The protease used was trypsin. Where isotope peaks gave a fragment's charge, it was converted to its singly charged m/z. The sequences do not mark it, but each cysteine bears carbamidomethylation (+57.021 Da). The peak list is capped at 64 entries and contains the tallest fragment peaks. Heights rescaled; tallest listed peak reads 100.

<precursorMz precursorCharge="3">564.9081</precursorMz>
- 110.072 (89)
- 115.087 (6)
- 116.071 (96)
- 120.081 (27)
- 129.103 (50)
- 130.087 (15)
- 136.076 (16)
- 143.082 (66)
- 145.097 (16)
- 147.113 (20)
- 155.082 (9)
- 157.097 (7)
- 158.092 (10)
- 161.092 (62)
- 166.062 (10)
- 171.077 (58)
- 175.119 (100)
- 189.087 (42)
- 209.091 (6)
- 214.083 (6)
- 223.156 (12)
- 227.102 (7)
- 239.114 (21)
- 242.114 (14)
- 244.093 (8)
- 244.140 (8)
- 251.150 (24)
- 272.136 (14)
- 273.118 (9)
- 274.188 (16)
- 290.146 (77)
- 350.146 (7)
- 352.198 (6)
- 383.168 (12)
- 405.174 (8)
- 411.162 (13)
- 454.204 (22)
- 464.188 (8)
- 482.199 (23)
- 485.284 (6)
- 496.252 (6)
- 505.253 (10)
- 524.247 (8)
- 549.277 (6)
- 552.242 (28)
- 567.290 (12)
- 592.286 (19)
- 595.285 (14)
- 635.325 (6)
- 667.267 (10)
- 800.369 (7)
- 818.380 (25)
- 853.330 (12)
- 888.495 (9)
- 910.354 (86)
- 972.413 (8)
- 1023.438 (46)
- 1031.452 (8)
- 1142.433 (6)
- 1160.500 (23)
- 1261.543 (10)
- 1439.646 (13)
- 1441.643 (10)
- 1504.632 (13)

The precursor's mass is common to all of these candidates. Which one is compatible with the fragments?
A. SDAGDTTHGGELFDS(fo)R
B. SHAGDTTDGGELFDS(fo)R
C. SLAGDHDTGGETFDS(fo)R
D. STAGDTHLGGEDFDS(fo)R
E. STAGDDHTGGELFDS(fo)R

The answer is STAGDTHLGGEDFDS(fo)R, option D.

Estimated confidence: good
Peaks accounted for: y1 175.119; imm. H 110.072; y8 910.354; y2 290.146; a2 161.092; b2-18 171.077; y9 1023.438; b2 189.087; y4 552.242; imm. F 120.081; internal-HL 251.150; y10 1160.500; internal-TH 239.114; y2-18 272.136; b3-18 242.114; internal-GDTH 411.162; y14 1504.632; y7 853.330; internal-HL-28 223.156; y11 1261.543; y5 667.267; y1-17 158.092; y2-17 273.118; internal-AGD 244.093; y3 405.174; internal-THL 352.198